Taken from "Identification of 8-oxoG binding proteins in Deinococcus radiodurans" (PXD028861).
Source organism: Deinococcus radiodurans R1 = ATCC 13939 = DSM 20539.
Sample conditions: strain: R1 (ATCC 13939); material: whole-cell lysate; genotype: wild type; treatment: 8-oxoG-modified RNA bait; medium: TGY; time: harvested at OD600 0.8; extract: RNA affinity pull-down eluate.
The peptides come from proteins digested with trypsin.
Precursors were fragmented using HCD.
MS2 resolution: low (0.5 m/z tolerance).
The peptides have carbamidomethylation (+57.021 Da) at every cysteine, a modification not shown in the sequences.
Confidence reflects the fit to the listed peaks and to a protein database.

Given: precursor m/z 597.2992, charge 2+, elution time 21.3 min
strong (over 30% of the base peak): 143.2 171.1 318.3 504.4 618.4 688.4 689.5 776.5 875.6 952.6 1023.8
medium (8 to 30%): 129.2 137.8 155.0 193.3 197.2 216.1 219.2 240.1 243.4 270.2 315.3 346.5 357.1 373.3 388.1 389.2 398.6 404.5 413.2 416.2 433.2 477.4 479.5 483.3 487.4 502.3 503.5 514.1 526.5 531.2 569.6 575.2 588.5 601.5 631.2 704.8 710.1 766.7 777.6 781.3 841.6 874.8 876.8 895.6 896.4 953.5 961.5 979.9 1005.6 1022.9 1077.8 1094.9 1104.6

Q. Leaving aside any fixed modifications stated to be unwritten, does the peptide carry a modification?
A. The answer is no.

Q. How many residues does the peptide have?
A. Residues: 12.

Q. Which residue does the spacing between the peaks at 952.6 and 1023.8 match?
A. A residue mass of 71.0, that of alanine (A), matches the observed gap of 71.2.

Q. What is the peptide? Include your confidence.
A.
1. VAAGNYNANATK: 0.99

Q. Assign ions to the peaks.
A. 129.2 = y1-H2O, 143.2 = a2, 171.1 = b2, 413.2 = b5, 416.2 = y4-NH3, 433.2 = y4, 487.4 = y5-NH3, 504.4 = y5, 588.5 = prec-H2O++, 618.4 = y6, 875.6 = b9, 895.6 = y8, 896.4 = y8 isotope, 952.6 = y9, 953.5 = y9 isotope, 1023.8 = y10